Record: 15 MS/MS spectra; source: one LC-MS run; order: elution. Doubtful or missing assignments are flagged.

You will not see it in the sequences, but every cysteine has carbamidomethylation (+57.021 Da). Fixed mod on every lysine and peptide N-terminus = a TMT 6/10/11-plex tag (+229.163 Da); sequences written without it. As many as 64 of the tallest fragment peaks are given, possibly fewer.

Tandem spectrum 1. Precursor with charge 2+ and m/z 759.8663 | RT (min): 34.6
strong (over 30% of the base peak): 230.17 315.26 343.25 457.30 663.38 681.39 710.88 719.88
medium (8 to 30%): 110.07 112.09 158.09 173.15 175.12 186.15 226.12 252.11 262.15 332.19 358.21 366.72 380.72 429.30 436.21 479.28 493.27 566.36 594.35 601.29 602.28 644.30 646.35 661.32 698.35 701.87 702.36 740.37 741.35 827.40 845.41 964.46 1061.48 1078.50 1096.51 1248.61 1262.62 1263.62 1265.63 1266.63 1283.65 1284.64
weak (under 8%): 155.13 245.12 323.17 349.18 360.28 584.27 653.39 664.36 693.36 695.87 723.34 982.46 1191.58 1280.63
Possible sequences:
1. LNHS[Phospho]PPQSSSR 0.99
Identified fragments:
110.07	imm H
112.09	imm R-NH3
158.09	y1-NH3
175.12	y1
226.12	PQ internal
230.17	cleaved tag
245.12	y2-NH3
252.11	NH internal
262.15	y2
315.26	a1
323.17	PPQ internal
343.25	b1
349.18	y3
380.72	b5-H3PO4++
429.30	a2
436.21	y4
457.30	b2
493.27	b7-H3PO4++
566.36	a3
584.27	PPQSSS internal
594.35	b3
644.30	y6-NH3
661.32	y6
663.38	b4-H3PO4
710.88	parent-H3PO4++
740.37	y7-H2O
741.35	y7-NH3
827.40	y8-H3PO4
964.46	y9-H3PO4
1078.50	y10-H3PO4

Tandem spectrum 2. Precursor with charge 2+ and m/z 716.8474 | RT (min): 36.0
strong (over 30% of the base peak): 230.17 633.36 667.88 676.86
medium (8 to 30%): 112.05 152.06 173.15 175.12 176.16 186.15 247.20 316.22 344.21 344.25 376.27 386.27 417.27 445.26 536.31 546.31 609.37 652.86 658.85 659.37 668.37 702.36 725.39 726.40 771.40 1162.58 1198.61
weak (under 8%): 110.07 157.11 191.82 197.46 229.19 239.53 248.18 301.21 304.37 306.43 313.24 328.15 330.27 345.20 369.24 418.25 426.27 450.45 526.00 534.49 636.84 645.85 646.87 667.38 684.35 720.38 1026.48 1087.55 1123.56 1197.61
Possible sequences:
1. NTTSS[Phospho]PCK 0.75
2. NTTS[Phospho]SPCK 0.20
Too few site-determining ions to place the modification firmly.
Identified fragments for the leading candidate:
230.17	cleaved tag
316.22	a1
344.21	b1
376.27	y1
417.27	a2
445.26	b2
536.31	y2
546.31	b3
633.36	y3
702.36	b5-H3PO4

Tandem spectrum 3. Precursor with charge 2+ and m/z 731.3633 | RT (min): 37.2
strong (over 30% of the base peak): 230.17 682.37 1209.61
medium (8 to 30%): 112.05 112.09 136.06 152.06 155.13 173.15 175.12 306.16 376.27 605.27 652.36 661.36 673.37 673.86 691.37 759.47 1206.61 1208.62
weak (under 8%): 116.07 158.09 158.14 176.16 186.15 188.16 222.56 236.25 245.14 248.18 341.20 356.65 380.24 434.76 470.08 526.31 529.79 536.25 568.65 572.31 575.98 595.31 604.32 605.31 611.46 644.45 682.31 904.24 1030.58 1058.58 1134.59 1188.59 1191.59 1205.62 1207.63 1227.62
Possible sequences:
1. GKDS[Phospho]TEMR 0.95
Identified fragments:
112.09	imm R-NH3
158.09	y1-NH3
175.12	y1
230.17	cleaved tag
306.16	y2
529.79	b6-H3PO4++
536.25	y4
605.27	y5-H3PO4
644.45	b2
682.37	parent-H3PO4++
759.47	b3
1058.58	b6-H3PO4

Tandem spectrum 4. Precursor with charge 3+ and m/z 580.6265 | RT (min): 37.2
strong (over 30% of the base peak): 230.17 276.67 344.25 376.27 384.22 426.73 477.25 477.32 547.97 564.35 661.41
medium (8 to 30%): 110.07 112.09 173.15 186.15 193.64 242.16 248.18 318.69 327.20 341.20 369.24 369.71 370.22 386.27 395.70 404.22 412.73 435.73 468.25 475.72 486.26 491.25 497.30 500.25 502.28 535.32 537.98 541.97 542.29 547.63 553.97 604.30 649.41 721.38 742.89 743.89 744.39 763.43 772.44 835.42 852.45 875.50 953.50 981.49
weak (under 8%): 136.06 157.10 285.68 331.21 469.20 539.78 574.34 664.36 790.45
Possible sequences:
1. RPS[Phospho]EGNEPSTK 0.99
Identified fragments:
112.09	imm R-NH3
193.64	b1++
230.17	cleaved tag
242.16	b2++
276.67	b3-H3PO4++
331.21	y4++
341.20	b4-H3PO4++
369.71	b5-H3PO4++
376.27	y1
386.27	b1
426.73	b6-H3PO4++
475.72	b6++
477.32	y2
491.25	b7-H3PO4++
539.78	b8-H3PO4++
547.97	parent-H3PO4+++
564.35	y3
661.41	y4
772.44	y5-H2O
790.45	y5
852.45	b6-H3PO4
981.49	b7-H3PO4

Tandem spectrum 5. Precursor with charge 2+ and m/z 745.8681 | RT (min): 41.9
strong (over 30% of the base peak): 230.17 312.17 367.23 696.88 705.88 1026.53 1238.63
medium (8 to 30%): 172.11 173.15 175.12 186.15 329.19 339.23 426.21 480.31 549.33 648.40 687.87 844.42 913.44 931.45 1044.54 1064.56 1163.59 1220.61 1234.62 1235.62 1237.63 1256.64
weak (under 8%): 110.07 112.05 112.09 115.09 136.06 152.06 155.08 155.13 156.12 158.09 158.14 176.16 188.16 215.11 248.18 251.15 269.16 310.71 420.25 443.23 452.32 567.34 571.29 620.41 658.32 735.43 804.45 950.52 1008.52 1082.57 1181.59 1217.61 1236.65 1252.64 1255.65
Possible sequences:
1. HLS[Phospho]VSSQNPGR 0.85
2. HLSVS[Phospho]SQNPGR 0.10
Too few site-determining ions to place the modification firmly.
Identified fragments for the leading candidate:
110.07	imm H
112.09	imm R-NH3
155.08	PG internal
158.09	y1-NH3
175.12	y1
215.11	y2-NH3
230.17	cleaved tag
312.17	y3-NH3
329.19	y3
339.23	a1
367.23	b1
426.21	y4-NH3
443.23	y4
452.32	a2
480.31	b2
549.33	b3-H3PO4
571.29	y5
648.40	b4-H3PO4
658.32	y6
696.88	parent-H3PO4++
735.43	b5-H3PO4
844.42	y8
913.44	y9-H3PO4
950.52	b7-H3PO4
1026.53	y10-H3PO4
1064.56	b8-H3PO4

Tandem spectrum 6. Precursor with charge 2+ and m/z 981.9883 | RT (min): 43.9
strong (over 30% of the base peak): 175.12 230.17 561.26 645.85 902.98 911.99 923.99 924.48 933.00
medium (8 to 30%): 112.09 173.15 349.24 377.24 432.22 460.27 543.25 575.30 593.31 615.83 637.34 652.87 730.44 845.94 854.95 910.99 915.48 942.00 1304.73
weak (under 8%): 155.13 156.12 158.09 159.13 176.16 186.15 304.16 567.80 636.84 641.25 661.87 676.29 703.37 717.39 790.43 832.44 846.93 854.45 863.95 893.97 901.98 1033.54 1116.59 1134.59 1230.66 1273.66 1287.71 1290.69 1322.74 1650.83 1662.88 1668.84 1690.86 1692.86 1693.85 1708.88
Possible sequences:
1. FT[Phospho]DTRKDEQER 0.98
Identified fragments:
112.09	imm R-NH3
158.09	y1-NH3
175.12	y1
230.17	cleaved tag
304.16	y2
349.24	a1
377.24	b1
432.22	y3
460.27	b2-H3PO4
543.25	y4-H2O
561.26	y4
575.30	b3-H3PO4
636.84	y8-H2O++
637.34	y8-NH3++
645.85	y8++
652.87	b7-H3PO4++
676.29	y5
703.37	y9++
717.39	b8-H3PO4++
730.44	DTRK internal
832.44	b5-H3PO4
845.94	b10-H3PO4++
933.00	parent-H3PO4++
1033.54	y6
1273.66	y8-NH3
1290.69	y8
1304.73	b7-H3PO4

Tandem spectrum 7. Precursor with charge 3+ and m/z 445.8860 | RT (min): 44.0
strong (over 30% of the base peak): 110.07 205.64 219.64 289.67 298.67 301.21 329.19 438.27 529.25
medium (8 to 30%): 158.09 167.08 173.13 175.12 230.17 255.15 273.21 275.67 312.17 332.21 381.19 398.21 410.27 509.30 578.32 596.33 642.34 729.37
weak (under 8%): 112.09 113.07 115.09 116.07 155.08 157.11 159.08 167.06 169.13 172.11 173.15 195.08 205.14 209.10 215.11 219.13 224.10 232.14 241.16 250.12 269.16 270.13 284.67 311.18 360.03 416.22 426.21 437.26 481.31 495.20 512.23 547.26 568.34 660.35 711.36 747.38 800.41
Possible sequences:
1. AHASLMS[Phospho]PGR 0.99
Identified fragments:
110.07	imm H
112.09	imm R-NH3
155.08	PG internal
157.11	y1-H2O
158.09	y1-NH3
159.08	AS internal
175.12	y1
209.10	HA internal
215.11	y2-NH3
219.64	b2++
230.17	cleaved tag
232.14	y2
255.15	b3++
273.21	a1
289.67	b4-H2O++
298.67	b4++
301.21	b1
311.18	y3-H2O
312.17	y3-NH3
329.19	y3
398.21	y4-H3PO4
410.27	a2
438.27	b2
481.31	a3
509.30	b3
529.25	y5-H3PO4
568.34	a4
578.32	b4-H2O
596.33	b4
642.34	y6-H3PO4
729.37	y7-H3PO4
800.41	y8-H3PO4

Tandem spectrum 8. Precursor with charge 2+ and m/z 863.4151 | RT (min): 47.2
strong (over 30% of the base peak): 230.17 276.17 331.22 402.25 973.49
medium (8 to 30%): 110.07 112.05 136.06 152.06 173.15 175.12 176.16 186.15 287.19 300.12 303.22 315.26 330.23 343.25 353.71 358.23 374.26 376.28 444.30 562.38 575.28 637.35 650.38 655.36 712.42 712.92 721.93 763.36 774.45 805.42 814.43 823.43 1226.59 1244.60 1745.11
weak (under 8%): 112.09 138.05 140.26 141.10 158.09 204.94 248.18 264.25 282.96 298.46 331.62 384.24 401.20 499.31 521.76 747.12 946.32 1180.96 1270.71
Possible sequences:
1. TAPSS[Phospho]PLTSPSDTR 0.90
2. TAPS[Phospho]SPLTSPSDTR 0.05
Too few site-determining ions to place the modification firmly.
Identified fragments for the leading candidate:
112.09	imm R-NH3
158.09	y1-NH3
175.12	y1
230.17	cleaved tag
276.17	y2
300.12	PSD internal
303.22	a1
331.22	b1
374.26	a2
384.24	b2-H2O
402.25	b2
499.31	b3
521.76	y10-H3PO4++
575.28	y5
655.36	b5-H3PO4
763.36	y7
814.43	parent-H3PO4++
973.49	y9
1226.59	y12-H3PO4

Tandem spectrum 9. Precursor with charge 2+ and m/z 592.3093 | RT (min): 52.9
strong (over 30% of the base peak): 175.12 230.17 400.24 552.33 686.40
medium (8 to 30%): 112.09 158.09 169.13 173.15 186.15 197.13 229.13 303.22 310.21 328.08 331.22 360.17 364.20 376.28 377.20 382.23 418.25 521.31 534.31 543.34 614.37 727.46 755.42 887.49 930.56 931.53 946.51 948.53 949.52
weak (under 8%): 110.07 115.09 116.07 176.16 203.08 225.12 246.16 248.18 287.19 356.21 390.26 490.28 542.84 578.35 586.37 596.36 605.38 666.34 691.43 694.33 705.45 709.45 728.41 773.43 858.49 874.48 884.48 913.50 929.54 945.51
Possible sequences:
1. TS[Phospho]PVIMAR 0.98
Identified fragments:
112.09	imm R-NH3
158.09	y1-NH3
175.12	y1
229.13	y2-NH3
230.17	cleaved tag
246.16	y2
303.22	a1
310.21	PVI internal
331.22	b1
360.17	y3-NH3
377.20	y3
400.24	b2-H3PO4
490.28	y4
596.36	b4-H3PO4
666.34	a4
686.40	y6
694.33	b4
709.45	b5-H3PO4
755.42	y7-H3PO4

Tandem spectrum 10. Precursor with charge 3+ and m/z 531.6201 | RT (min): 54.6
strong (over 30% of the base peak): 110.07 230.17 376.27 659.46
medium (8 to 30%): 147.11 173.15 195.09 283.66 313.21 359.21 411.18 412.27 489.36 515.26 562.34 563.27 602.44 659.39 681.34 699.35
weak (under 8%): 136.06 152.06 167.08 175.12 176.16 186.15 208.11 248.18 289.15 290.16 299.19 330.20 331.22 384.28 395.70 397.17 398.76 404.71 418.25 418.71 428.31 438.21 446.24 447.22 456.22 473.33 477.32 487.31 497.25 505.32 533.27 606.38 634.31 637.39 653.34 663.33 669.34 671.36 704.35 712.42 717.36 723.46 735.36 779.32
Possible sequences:
1. ESS[Phospho]PSHGLLK 0.50
2. ESSPS[Phospho]HGLLK 0.50
Too few site-determining ions to place the modification firmly.
Identified fragments for the leading candidate:
110.07	imm H
195.09	HG internal
230.17	cleaved tag
331.22	a1
359.21	b1
376.27	y1
398.76	y5++
418.25	a2
418.71	b6-H3PO4++
446.24	b2
447.22	b7-H3PO4++
489.36	y2
515.26	b3-H3PO4
602.44	y3
659.46	y4
699.35	b5-H3PO4
779.32	b5-H2O

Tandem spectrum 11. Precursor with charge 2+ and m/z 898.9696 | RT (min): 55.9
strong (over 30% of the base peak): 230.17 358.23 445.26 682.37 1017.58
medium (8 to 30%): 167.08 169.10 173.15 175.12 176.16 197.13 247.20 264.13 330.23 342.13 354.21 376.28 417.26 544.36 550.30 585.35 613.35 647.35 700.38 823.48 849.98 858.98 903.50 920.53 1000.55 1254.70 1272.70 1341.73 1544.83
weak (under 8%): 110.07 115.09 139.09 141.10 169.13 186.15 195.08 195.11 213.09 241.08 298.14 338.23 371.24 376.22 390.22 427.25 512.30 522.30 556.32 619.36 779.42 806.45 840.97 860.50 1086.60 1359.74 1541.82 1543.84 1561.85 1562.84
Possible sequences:
1. QSPAS[Phospho]PPPLGGGAPVR 0.99
Identified fragments:
141.10	PA-CO internal
169.10	PA internal
169.13	PV-CO internal
175.12	y1
195.11	PP internal
197.13	PV internal
230.17	cleaved tag
330.23	a1
354.21	y3-NH3
358.23	b1
371.24	y3
417.26	a2
427.25	b2-H2O
445.26	b2
556.32	y6
585.35	a4
613.35	b4
682.37	b5-H3PO4
779.42	b6-H3PO4
806.45	y9-NH3
823.48	y9
849.98	parent-H3PO4++
903.50	y10-NH3
920.53	y10
1000.55	y11-NH3
1017.58	y11
1086.60	b9-H3PO4
1254.70	y14-H3PO4
1341.73	y15-H3PO4

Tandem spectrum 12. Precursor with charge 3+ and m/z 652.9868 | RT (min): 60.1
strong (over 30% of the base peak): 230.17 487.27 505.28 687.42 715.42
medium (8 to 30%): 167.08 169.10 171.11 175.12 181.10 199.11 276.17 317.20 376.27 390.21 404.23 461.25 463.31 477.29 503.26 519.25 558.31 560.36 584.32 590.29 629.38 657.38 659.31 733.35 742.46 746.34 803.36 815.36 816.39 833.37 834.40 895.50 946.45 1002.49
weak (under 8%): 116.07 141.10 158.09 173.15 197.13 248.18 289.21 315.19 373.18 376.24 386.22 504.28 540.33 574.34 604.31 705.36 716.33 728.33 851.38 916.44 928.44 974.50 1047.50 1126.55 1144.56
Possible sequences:
1. SSTPLPTISSS[Phospho]AENTR 0.80
2. SSTPLPTISS[Phospho]SAENTR 0.15
Too few site-determining ions to place the modification firmly.
Identified fragments for the leading candidate:
158.09	y1-NH3
171.11	TP-CO internal
175.12	y1
181.10	TP-H2O internal
199.11	TP internal
230.17	cleaved tag
276.17	y2
289.21	a1
317.20	b1
373.18	y3-NH3
376.24	a2
386.22	b2-H2O
390.21	y3
404.23	b2
477.29	a3
487.27	b3-H2O
505.28	b3
519.25	y4
584.32	b4-H2O
590.29	y5
659.31	y6-H3PO4
687.42	a5
715.42	b5
746.34	y7-H3PO4
833.37	y8-H3PO4
895.50	b7-H2O
946.45	y9-H3PO4
1047.50	y10-H3PO4
1144.56	y11-H3PO4

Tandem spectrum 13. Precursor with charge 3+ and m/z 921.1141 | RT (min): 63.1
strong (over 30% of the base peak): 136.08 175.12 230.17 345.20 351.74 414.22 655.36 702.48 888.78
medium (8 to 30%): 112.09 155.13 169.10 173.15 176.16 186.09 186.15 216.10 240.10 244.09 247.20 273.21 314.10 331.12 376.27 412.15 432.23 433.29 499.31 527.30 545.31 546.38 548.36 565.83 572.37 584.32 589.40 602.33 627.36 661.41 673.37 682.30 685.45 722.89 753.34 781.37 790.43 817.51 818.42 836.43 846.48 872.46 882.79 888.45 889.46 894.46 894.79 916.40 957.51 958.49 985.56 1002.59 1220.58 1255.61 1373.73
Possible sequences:
1. DS[Phospho]LGAYASQDANEQGQDLGKR 0.99
Identified fragments:
112.09	imm R-NH3
136.08	imm Y
175.12	y1
186.09	AN internal
216.10	SQ internal
230.17	cleaved tag
244.09	QD internal
331.12	SQD internal
345.20	b1
351.74	y4++
414.22	b2-H3PO4
527.30	b3-H3PO4
565.83	y8++
572.37	y3-NH3
584.32	b4-H3PO4
589.40	y3
655.36	b5-H3PO4
682.30	b4
685.45	y4-NH3
702.48	y4
722.89	y11++
753.34	b5
817.51	y5
818.42	b6-H3PO4
888.45	parent-H3PO4+++
889.46	b7-H3PO4
916.40	b6
985.56	y7-NH3
1002.59	y7
1373.73	y10

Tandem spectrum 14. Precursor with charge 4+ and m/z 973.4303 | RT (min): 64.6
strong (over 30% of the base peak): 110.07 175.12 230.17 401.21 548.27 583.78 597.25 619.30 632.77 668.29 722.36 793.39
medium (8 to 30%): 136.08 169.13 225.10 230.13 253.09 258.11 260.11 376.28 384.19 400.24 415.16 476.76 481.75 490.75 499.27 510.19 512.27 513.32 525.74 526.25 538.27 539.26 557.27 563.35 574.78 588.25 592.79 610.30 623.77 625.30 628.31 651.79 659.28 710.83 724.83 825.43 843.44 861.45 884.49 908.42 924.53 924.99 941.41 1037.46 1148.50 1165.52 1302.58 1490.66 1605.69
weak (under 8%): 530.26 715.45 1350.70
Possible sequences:
1. T[Phospho]SLSQDHDAALMQGYTASVDSTHQEDAPSHPER 0.65
2. TS[Phospho]LSQDHDAALMQGYTASVDSTHQEDAPSHPER 0.30
Too few site-determining ions to place the modification firmly.
Identified fragments for the leading candidate:
110.07	imm H
136.08	imm Y
175.12	y1
225.10	SH internal
230.17	cleaved tag
253.09	DH internal
258.11	QE internal
260.11	MQ internal
384.19	y3-NH3
400.24	b2-H3PO4
401.21	y3
490.75	b7-H3PO4++
510.19	HQED internal
513.32	b3-H3PO4
538.27	y4
548.27	b8-H3PO4++
583.78	b9-H3PO4++
588.25	b8-H2O++
597.25	b8++
619.30	b10-H3PO4++
623.77	b9-H2O++
625.30	y5
632.77	b9++
651.79	y11++
659.28	b10-H2O++
668.29	b10++
722.36	y6
724.83	b11++
793.39	y7
843.44	b6-H3PO4
908.42	y8
941.41	b6
1037.46	y9
1148.50	y10-NH3
1165.52	y10
1302.58	y11
1490.66	y13
1605.69	y14

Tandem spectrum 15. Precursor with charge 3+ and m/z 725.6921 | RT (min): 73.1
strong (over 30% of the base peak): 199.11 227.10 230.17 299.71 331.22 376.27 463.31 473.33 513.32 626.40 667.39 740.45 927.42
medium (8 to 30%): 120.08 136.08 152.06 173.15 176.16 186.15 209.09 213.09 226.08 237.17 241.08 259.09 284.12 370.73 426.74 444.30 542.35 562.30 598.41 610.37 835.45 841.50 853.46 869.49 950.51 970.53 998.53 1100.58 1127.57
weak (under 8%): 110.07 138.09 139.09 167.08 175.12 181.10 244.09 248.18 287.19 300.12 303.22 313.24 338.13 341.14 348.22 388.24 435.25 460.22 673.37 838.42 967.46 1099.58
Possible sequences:
1. TLS[Phospho]INEEEPEGGFSK 0.99
Identified fragments:
120.08	imm F
199.11	EP-CO internal
209.09	EP-H2O internal
226.08	NE-H2O internal
227.10	EP internal
230.17	cleaved tag
241.08	EE-H2O internal
244.09	NE internal
259.09	EE internal
284.12	PEG internal
303.22	a1
331.22	b1
341.14	PEGG internal
376.27	y1
444.30	b2
463.31	y2
513.32	b3-H3PO4
610.37	y3
626.40	b4-H3PO4
667.39	y4
740.45	b5-H3PO4
835.45	y6-H2O
838.42	b5
853.46	y6
869.49	b6-H3PO4
950.51	y7
967.46	b6
998.53	b7-H3PO4
1127.57	b8-H3PO4

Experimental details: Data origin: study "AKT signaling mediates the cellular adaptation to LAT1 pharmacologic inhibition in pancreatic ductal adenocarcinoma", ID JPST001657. The sample analysed here came from Homo sapiens. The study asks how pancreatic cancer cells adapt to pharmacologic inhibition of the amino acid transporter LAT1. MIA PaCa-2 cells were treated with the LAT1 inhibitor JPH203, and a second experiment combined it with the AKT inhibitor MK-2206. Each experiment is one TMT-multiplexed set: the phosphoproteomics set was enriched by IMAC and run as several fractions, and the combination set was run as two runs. Digestion enzyme: trypsin. Spectra were acquired on Q Exactive.